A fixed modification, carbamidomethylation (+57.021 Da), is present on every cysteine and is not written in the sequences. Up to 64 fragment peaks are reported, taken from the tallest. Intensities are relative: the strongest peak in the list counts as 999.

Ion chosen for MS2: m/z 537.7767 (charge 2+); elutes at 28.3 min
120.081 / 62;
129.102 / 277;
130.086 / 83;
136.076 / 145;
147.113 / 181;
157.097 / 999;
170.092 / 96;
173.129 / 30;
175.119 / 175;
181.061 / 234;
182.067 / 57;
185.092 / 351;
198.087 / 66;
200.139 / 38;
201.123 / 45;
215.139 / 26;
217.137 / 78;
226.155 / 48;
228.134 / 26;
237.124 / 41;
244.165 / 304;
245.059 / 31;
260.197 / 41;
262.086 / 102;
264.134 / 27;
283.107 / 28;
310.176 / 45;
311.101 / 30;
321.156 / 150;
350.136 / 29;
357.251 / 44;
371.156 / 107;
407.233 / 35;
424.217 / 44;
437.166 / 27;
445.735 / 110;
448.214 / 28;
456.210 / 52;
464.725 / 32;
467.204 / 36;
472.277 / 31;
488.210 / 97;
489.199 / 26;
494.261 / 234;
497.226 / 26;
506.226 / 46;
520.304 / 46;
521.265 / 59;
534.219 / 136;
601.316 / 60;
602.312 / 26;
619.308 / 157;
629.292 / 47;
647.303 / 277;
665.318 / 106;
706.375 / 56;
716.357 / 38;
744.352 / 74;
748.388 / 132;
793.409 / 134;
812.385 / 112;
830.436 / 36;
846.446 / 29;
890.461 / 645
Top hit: SPPSGEYLPK
Assignment confidence: confident, 99%
Could also be: -
PTMs: none | Precursor mass error: -0.4 ppm | Explained intensity: 60% | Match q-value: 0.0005 | Neutral mass: 1073.539 Da
Explained peaks: 147.113 y1; 244.165 y2; 357.251 y3; 706.375 y6; 793.409 y7; 890.461 y8; 445.735 y8++; 494.261 y9++; 185.092 b2; 129.102 y1-H2O; 130.086 y1-NH3; 226.155 y2-H2O; 264.134 b3-H2O; 157.097 a2; 350.136 int GEY; 371.156 int PSGE; 437.166 int SGEY; 534.219 int PSGEY; 647.303 int PSGEYL; 136.076 Y immonium

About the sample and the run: Recorded for this sample: organism: Metallosphaera javensis; material: whole cells; treatment: none (host monoculture). Digestion protease: trypsin. Data were collected with HCD fragmentation on Orbitrap Exploris 480.